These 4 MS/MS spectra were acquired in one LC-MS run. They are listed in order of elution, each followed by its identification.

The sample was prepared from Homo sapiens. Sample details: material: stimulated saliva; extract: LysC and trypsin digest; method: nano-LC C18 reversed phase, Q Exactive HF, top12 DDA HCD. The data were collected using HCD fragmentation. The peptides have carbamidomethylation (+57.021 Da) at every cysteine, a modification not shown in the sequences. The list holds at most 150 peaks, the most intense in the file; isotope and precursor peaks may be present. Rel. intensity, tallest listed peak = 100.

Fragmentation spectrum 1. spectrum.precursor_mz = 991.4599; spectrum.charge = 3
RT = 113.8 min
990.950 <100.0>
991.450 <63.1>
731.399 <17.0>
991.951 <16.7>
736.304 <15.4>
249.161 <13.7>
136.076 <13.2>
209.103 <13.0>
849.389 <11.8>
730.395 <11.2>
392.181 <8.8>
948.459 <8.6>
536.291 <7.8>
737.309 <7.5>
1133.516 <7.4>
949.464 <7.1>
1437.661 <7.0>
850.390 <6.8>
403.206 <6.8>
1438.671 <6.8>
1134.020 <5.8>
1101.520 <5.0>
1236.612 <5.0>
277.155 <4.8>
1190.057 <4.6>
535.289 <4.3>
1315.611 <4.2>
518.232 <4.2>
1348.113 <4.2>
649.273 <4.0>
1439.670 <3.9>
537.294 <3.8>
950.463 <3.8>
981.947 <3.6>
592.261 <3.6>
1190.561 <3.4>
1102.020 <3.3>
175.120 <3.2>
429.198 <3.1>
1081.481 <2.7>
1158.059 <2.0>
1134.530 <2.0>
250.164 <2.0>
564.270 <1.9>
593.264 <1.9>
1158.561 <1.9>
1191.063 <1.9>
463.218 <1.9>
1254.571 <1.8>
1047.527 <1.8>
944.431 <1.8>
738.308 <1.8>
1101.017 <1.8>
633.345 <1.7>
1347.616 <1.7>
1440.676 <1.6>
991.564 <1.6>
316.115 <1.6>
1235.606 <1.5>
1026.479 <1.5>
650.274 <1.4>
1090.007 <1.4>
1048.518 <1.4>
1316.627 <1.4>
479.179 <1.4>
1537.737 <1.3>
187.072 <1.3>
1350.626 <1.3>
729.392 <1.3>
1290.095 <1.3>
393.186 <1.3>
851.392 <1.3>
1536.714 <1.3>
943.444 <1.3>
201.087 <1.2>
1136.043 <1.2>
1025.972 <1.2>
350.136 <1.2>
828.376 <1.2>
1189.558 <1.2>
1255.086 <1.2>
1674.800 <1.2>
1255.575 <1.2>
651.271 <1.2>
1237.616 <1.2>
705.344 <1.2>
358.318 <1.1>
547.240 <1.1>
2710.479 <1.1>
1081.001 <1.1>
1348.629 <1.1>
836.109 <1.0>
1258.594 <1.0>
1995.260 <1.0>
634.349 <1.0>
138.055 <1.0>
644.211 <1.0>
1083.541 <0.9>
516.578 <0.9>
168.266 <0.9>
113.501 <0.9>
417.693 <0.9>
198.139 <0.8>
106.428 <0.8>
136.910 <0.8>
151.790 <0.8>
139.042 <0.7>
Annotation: y6 736.304, y7 849.389, y8 948.459, y6 13C 737.309, y8 13C 949.464, y13 1437.661, y7 13C 850.390, y3 403.206, y13 13C 1438.671, y11 13C 1236.612, y4 518.232, y5 649.273, y13 13C2 1439.670, y8 13C2 950.463, y1 175.120, DAEL internal 429.198, y9 1047.527, y6 13C2 738.308, y13 13C3 1440.676, DAE internal 316.115, y11 1235.606, y5 13C 650.274, y12 1350.626, y7 13C2 851.392, y14 1536.714, y17-NH3²⁺ 943.444, y11 13C2 1237.616
Top hit: FFDAELSQMQTHVSDTSVVLSMDNNR at M+1 [90%]

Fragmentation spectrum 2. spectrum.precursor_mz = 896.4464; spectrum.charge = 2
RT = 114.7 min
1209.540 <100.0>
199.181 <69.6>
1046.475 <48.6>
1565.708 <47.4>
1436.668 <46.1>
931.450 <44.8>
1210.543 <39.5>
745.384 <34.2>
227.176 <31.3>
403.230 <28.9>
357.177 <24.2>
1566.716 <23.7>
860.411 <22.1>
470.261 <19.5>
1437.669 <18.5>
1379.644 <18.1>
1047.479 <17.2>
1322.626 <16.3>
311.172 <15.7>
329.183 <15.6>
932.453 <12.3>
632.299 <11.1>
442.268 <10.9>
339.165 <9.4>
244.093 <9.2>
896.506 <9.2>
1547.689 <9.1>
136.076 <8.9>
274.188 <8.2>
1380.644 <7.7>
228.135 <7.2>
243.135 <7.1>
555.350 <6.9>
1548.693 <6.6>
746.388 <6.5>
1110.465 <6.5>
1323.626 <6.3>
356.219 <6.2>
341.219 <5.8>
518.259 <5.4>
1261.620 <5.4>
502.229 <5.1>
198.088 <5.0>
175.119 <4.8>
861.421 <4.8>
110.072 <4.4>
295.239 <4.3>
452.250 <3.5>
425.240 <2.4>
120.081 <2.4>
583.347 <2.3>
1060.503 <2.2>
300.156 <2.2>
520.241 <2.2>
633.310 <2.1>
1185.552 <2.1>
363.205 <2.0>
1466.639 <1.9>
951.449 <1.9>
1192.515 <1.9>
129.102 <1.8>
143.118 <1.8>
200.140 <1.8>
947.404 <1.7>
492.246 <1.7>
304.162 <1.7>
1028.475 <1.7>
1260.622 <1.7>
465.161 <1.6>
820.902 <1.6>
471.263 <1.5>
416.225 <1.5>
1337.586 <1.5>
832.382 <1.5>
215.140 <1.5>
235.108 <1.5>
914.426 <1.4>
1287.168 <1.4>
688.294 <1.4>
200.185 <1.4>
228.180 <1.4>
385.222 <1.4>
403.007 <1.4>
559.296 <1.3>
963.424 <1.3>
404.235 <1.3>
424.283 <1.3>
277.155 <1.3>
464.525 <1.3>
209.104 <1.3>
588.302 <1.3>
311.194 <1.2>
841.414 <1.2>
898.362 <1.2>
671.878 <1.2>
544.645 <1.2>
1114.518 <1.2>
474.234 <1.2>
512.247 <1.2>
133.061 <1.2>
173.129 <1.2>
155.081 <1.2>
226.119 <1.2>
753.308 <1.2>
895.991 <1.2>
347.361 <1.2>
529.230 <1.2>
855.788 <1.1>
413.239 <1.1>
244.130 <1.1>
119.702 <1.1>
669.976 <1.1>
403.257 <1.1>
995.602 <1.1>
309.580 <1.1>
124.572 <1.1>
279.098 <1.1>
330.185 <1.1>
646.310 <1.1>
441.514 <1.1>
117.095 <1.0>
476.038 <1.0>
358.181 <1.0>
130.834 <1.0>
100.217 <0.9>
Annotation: y10 1209.540, a2 199.181, y9 1046.475, y14 1565.708, y13 1436.668, y8 931.450, y10 13C 1210.543, y6 745.384, b2 227.176, y3 403.230, IEGG internal 357.177, y14 13C 1566.716, y7 860.411, b5 470.261, y13 13C 1437.669, y12 1379.644, y9 13C 1047.479, y11 1322.626, y8 13C 932.453, y5 632.299, a5 442.268, EGG internal 244.093, y14-H2O 1547.689, imm. Y 136.076, y2 274.188, y12 13C 1380.644, LN internal 228.135, IE internal 243.135, a6 555.350, y14-H2O 13C 1548.693, y6 13C 746.388, y11 13C 1323.626, b3 356.219, y4 518.259, y7 13C 861.421, b5-H2O 452.250, b6 583.347, IEG internal 300.156, y10-NH3 1192.515, LN-CO internal 200.140, y9-H2O 1028.475, YDAD internal 465.161, b5 13C 471.263, IE-CO internal 215.140, y8-NH3 914.426, a2 13C 200.185, b2 13C 228.180, y3-H2O 385.222, y3 13C 404.235, IY internal 277.155, b4 413.239, YD internal 279.098, IEGG internal 13C 358.181
Top hit: IIEGGIYDADLNDERV [99%]

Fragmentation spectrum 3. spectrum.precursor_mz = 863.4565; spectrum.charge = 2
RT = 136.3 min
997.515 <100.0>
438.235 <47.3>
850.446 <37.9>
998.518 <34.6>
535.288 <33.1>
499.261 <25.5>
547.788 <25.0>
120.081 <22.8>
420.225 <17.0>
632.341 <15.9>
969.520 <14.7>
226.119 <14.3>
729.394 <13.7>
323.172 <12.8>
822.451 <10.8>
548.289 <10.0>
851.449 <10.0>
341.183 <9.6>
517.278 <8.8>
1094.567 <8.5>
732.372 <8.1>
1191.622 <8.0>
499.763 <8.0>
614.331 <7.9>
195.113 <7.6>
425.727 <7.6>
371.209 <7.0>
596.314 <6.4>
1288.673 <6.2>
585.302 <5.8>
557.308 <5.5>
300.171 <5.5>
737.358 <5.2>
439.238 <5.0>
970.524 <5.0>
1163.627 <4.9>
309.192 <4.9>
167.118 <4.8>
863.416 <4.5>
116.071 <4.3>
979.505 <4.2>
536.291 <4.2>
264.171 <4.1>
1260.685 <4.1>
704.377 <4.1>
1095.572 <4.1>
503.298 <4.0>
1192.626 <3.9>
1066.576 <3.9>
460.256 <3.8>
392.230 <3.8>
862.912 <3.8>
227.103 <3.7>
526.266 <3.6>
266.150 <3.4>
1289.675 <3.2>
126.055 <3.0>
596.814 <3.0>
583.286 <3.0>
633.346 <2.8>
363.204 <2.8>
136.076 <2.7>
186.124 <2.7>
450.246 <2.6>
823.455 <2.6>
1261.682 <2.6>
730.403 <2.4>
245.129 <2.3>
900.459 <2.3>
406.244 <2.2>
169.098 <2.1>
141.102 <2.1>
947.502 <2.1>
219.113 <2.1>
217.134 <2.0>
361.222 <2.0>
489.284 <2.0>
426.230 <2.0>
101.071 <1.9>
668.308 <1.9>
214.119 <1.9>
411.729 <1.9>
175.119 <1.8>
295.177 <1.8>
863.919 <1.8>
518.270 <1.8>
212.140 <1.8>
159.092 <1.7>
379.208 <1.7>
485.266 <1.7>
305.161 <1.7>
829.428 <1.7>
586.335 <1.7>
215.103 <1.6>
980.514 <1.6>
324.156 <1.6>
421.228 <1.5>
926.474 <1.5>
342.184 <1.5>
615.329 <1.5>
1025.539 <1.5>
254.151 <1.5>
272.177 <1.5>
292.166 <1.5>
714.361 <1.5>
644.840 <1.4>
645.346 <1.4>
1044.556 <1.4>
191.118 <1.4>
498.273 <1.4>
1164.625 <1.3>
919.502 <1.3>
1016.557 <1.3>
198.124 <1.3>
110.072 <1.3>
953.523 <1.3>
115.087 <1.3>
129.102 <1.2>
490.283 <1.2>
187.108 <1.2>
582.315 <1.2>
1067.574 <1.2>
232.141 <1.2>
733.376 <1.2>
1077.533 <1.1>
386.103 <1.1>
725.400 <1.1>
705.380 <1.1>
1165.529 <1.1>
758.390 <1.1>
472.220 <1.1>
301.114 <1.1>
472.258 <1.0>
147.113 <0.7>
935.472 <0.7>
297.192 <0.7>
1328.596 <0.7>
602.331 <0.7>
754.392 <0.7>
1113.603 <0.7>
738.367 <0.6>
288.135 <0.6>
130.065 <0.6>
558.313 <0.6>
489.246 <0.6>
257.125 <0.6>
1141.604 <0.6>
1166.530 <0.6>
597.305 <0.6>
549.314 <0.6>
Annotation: y10 997.515, y10 13C 998.518, y10²⁺ 499.261, y11²⁺ 547.788, y11²⁺ 13C 548.289, y5 517.278, y11 1094.567, y7 732.372, y12 1191.622, y10²⁺ 13C 499.763, PP internal 195.113, y12²⁺ 596.314, y13 1288.673, PP-CO internal 167.118, y10-H2O 979.505, y11 13C 1095.572, y12 13C 1192.626, PPPPA internal 460.256, PPA internal 266.150, y13 13C 1289.675, y12²⁺ 13C 596.814, PPPA internal 363.204, y9 900.459, PA internal 169.098, PA-CO internal 141.102, imm. Q 101.071, y1 175.119, y10-H2O 13C 980.514, y2 272.177, PPP internal 292.166, y7-H2O 714.361, y13²⁺ 644.840, y13²⁺ 13C 645.346, y7 13C 733.376, y11-NH3 1077.533
Top hit: RSPPPPPPPAQSSASPR [99%]

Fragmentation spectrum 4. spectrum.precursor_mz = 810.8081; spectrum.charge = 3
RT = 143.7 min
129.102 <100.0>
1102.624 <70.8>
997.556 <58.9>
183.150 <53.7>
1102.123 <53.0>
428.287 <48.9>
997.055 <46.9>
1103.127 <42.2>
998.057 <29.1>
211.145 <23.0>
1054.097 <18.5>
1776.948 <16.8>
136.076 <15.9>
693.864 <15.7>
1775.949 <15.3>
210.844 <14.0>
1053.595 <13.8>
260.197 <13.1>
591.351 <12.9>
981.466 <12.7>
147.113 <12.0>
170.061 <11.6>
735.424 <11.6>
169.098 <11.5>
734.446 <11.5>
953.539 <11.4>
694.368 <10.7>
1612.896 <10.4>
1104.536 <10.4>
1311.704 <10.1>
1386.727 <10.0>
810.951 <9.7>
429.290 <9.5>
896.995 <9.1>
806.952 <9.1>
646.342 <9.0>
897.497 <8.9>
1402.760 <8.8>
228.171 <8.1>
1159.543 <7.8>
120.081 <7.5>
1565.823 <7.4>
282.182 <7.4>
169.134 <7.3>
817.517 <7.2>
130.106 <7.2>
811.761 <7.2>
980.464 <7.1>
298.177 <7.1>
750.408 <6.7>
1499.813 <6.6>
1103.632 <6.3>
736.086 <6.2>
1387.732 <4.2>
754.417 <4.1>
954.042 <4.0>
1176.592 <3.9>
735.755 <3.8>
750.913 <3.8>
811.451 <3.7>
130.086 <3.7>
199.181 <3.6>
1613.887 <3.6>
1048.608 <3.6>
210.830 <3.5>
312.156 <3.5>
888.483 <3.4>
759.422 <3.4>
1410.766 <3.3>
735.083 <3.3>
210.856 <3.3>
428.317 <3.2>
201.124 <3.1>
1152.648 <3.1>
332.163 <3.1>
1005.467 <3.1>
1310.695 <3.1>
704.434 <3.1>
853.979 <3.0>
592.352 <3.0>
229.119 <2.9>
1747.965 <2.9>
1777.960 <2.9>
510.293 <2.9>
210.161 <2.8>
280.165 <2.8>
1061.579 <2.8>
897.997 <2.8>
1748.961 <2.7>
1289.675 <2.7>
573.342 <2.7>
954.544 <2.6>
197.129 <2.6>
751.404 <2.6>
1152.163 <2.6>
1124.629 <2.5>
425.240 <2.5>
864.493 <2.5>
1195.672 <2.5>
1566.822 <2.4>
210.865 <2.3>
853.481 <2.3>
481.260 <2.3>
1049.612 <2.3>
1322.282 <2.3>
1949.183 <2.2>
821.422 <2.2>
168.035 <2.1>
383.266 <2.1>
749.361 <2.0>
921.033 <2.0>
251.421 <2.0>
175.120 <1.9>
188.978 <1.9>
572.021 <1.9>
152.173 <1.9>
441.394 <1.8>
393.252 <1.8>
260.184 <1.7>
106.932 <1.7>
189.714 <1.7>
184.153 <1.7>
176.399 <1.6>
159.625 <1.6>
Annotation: y1-H2O 129.102, y19²⁺ 13C 1102.624, y17²⁺ 13C 997.556, y19²⁺ 1102.123, y4 428.287, y17²⁺ 997.055, y19²⁺ 13C2 1103.127, y17²⁺ 13C2 998.057, b2-NH3 211.145, y18²⁺ 13C 1054.097, y15-NH3 13C 1776.948, imm. Y 136.076, y15-NH3 1775.949, y18²⁺ 1053.595, y2 260.197, y5 591.351, y1 147.113, y16²⁺ 953.539, y4 13C 429.290, y15²⁺ 896.995, y15²⁺ 13C 897.497, b2 228.171, imm. F 120.081, PAI internal 282.182, y7 817.517, y1-H2O 13C 130.106, PIS internal 298.177, y19²⁺ 13C3 1103.632, y16²⁺ 13C 954.042, y1-NH3 130.086, y15-NH3²⁺ 888.483, y19³⁺ 735.083, YPA internal 332.163, y6 704.434, y14²⁺ 13C 853.979, y5 13C 592.352, y15-NH3 13C2 1777.960, b2-H2O 210.161, PIS-H2O internal 280.165, y15²⁺ 13C2 897.997, y16²⁺ 13C2 954.544, y14²⁺ 853.481
Top hit: KVPISLSIDRLEFDLLYPAIK [99%]